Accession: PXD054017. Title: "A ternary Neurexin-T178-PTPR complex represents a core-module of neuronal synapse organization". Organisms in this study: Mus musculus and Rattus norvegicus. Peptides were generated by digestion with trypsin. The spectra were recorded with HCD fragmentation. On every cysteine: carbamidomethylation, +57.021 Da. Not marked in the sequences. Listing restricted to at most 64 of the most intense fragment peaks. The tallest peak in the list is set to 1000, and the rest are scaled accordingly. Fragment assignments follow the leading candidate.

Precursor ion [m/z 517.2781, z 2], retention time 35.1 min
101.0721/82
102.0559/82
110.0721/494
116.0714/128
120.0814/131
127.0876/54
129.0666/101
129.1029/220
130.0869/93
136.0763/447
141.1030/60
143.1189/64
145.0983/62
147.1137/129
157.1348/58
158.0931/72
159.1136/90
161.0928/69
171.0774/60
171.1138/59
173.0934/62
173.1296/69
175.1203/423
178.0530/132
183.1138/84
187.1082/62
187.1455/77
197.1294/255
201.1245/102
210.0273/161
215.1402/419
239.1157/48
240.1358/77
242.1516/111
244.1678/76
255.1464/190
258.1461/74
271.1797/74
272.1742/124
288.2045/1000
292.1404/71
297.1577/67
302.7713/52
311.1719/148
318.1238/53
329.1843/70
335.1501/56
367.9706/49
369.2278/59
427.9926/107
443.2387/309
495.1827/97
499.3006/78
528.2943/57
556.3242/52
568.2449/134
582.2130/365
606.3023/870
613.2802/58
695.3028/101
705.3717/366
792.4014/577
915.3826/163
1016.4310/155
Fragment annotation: y(1) (175.1203), y(2) (272.1742), y(4) (443.2387), y(5) (606.3023), y(6) (705.3717), y(7) (792.4014), b(2) (129.0666), b(3) (242.1516), b(4) (329.1843), y(1)-NH3 (158.0931), y(2)-NH3 (255.1464), b(4)-H2O (311.1719), a(2) (101.0721), int(GLS-H2O) (240.1358), int(GLS) (258.1461), Y immonium (136.0763)
First choice: AGLSVYGNPR
Est. probability: 99%
Could also be: none
Modifications: none
Theoretical neutral mass: 1032.5352 Da
Mass error: +6.2 ppm
Bonds covered: 7 of 9
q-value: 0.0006
Source protein: Solute carrier family 37 member 4 (Slc37a4, A0A0G2JTY3)
Residues: 296-305
Organism: Rattus norvegicus
Measured neutral mass: 1032.542 Da
Probably mixed in: ELPGHTGYLSCCR, 3+, precursor 517.24. Ions: y(2) (335.1501), y(3) (495.1827), y(4) (582.2130), y(5) (695.3028), y(7) (915.3826), y(8) (1016.4310)